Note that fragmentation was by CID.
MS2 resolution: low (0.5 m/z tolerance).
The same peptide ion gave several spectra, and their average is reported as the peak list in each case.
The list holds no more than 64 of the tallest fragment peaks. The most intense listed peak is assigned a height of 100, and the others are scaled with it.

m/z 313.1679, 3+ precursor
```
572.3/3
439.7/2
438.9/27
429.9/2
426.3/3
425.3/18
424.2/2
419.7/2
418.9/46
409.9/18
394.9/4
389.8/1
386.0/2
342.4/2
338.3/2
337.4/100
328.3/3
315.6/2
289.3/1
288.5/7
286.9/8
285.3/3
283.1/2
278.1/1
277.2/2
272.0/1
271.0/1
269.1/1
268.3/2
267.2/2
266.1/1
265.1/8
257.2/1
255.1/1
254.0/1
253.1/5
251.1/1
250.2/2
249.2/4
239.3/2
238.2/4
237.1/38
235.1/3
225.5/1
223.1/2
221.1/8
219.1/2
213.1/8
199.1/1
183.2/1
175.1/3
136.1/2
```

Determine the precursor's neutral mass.
Multiplying (m/z − 1.00728) by 3 gives a neutral mass of 936.482 Da.

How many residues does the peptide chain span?
7 residues in total.

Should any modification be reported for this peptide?
Nope.

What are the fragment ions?
175.1 y1 +R, 425.3 y3 +HL, 213.1 y3++, 572.3 y4 +F, 286.9 y4++, 337.4 y5++ +T, 418.9 y6++ +Y, 265.1 b2 +TY, 409.9 y6-H2O++, 237.1 a2, 426.3 y3 M+1

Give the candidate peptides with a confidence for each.
1) TYTFHLR (99%)

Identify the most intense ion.
m/z 337.4 corresponds to y5++, i.e. the last 5 residues (TFHLR), charge 2+.